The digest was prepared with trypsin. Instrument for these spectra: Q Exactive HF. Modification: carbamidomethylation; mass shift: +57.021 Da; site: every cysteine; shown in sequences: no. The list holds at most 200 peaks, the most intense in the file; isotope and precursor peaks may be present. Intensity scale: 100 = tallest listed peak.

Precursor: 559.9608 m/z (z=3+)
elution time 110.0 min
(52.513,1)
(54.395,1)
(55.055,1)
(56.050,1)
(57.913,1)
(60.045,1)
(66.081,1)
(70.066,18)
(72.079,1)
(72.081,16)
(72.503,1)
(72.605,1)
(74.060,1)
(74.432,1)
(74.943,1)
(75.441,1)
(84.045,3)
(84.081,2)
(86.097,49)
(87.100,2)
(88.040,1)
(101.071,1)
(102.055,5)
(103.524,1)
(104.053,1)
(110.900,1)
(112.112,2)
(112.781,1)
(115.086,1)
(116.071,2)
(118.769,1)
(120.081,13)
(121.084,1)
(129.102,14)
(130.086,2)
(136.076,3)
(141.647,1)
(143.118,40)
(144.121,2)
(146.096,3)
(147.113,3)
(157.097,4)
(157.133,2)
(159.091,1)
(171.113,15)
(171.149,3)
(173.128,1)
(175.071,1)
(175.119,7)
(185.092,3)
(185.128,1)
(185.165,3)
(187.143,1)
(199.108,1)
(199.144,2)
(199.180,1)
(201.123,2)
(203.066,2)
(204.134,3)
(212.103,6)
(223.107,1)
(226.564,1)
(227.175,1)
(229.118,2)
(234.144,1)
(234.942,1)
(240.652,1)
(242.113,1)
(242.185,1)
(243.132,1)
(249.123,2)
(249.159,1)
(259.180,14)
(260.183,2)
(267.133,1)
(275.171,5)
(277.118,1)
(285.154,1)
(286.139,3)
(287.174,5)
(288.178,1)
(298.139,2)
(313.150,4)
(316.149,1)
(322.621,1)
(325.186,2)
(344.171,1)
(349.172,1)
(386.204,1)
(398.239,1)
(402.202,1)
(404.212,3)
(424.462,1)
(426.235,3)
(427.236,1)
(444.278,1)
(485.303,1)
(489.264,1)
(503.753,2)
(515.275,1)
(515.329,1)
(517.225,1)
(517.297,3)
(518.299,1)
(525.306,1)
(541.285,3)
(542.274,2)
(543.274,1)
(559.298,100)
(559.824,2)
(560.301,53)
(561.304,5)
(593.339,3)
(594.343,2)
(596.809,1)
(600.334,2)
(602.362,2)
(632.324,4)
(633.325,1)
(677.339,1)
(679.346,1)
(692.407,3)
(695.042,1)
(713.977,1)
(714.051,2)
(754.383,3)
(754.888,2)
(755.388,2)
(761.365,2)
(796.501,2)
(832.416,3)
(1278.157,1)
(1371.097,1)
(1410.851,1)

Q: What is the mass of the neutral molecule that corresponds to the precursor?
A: Using (m/z − 1.00728) × 3, the mass is 1676.861 Da.

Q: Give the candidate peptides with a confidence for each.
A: GLDSLKGVFEDLEAGK
Reliability: 99%

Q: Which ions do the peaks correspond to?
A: 60.05: Imm-S, 72.08: Imm-V, 74.06: y1 2+, 84.05: Imm-E-H2O, 84.08: Imm-K-NH3, 86.10: Imm-L/I, 87.10: Imm-L/I 13C, 88.04: Imm-D, 102.06: Imm-E, 120.08: Imm-F, 121.08: Imm-F 13C, 129.10: y1-H2O, 130.09: y1-NH3, 143.12: a2, 144.12: a2 13C, 147.11: y1, 157.10: GV internal, 171.11: b2, 173.13: SL-CO internal, 175.07: DS-CO internal, 201.12: SL internal, 203.07: DS internal, 204.13: y2, 229.12: LD internal, 242.19: LK internal, 243.13: LE internal, 249.12: FE-CO internal, 275.17: y3, 277.12: FE internal, 286.14: b3, 298.14: LDS-H2O internal, 316.15: LDS internal, 386.20: y4-H2O, 404.21: y4, 517.30: y5, 518.30: y5 13C, 596.81: y11 2+, 632.32: y6, 633.33: y6 13C, 754.38: y14 2+, 754.89: y14 2+ 13C, 755.39: y14 2+ 13C2, 761.37: y7

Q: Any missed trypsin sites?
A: The number of missed sites is 1: after K6.

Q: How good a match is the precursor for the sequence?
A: Error -0.9 ppm vs. calculated m/z 559.9613.

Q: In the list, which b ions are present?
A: b2 and b3.

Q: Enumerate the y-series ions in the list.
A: y1, y2, y3, y4, y5, y6, y7, y11 and y14.